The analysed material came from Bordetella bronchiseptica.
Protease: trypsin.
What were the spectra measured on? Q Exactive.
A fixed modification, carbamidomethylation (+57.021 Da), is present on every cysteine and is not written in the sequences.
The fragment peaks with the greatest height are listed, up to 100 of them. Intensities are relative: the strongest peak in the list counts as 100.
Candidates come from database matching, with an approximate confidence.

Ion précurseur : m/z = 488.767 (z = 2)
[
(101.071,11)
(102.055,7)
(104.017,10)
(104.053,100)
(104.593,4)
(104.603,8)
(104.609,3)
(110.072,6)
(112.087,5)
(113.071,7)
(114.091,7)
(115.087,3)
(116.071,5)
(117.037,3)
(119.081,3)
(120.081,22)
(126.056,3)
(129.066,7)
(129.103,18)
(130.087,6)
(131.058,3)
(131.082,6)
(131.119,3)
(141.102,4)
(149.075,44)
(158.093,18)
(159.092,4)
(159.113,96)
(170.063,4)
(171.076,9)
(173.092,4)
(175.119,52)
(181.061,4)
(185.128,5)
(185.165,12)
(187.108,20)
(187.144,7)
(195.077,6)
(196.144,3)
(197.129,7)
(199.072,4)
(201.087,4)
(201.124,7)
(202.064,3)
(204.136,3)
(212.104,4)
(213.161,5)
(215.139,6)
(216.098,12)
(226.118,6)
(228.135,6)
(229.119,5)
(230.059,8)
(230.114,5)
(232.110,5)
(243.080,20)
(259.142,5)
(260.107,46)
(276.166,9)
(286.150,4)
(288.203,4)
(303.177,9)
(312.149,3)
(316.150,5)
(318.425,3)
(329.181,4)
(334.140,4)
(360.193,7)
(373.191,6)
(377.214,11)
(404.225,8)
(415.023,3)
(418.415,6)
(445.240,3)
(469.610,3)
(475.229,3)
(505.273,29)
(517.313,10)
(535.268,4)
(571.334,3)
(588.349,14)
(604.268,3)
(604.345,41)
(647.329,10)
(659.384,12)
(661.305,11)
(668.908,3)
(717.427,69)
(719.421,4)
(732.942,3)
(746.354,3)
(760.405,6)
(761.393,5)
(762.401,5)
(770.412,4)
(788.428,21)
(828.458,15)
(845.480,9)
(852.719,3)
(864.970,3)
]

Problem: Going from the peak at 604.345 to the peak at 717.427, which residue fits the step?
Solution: The match is leucine or isoleucine (L/I): gap 113.082, residue mass 113.084.

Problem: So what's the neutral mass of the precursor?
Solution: Neutral mass = 2 × (m/z − 1.00728) = 975.519 Da.

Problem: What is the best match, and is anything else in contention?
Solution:
1) MQLVQTTR (0.99)

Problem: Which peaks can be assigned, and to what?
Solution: y1 = 175.119, y2 = 276.166, y3 = 377.214, y4 = 505.273, y5 = 604.345, y6 = 717.427, y7 = 845.480, b2 = 260.107, b3 = 373.191, y1-NH3 = 158.093, y2-NH3 = 259.142, y7-NH3 = 828.458, b2-NH3 = 243.080, a2 = 232.110, int. LV-CO = 185.165, int. QT-H2O = 212.104, int. LV = 213.161, int. VQ = 228.135, int. QT = 230.114, int. VQT = 329.181, Imm-Q = 101.071, Imm-M = 104.053, Imm-R-NH3 = 112.087

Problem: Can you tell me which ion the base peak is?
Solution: m/z 104.053 = Imm-M; the immonium ion of methionine.